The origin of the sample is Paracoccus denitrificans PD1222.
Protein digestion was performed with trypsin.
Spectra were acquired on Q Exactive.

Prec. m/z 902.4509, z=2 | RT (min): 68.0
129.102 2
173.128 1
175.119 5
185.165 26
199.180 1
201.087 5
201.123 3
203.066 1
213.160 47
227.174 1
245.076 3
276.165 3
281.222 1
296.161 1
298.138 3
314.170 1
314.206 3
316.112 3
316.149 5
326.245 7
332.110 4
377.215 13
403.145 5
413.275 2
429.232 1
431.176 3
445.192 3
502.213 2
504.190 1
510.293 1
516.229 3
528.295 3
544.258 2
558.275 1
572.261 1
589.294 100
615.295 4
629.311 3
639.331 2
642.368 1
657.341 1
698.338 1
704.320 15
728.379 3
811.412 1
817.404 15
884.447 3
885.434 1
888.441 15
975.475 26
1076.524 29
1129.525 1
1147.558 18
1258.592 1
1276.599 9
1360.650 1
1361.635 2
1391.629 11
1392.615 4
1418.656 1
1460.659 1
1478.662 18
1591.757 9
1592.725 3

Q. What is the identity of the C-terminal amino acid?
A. Arginine [R].

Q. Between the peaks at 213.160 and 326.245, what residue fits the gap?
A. A residue mass of 113.084, that of leucine or isoleucine (L/I), matches the observed gap of 113.085.

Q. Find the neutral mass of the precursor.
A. From (m/z − 1.00728) × 2 we get 1802.887 Da.

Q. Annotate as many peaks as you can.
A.
y1 175.119
y2 276.165
y3 377.215
y5 589.294
y6 704.320
y7 817.404
y8 888.441
y9 975.475
y10 1076.524
y11 1147.558
y12 1276.599
y13 1391.629
y14 1478.662
y15 1591.757
b2 213.160
b3 326.245
b4 413.275
b6 657.341
b7 728.379
y5-NH3 572.261
y12-H2O 1258.592
y14-H2O 1460.659
b5-H2O 510.293
b6-H2O 639.331
b8-H2O 811.412
a2 185.165
int(LS-CO) 173.128
int(LL-CO) 199.180
int(EA) 201.087
int(LS) 201.123
int(SD) 203.066
int(LL) 227.174
int(DE) 245.076
int(LSD-H2O) 298.138
int(LLS) 314.206
int(DEA) 316.112
int(LSD) 316.149
int(SDE) 332.110
int(SDEA) 403.145
int(LLSD) 429.232
int(LSDE) 445.192

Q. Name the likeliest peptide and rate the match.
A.
1. VLLSDEATSALDPDTTR [0.99]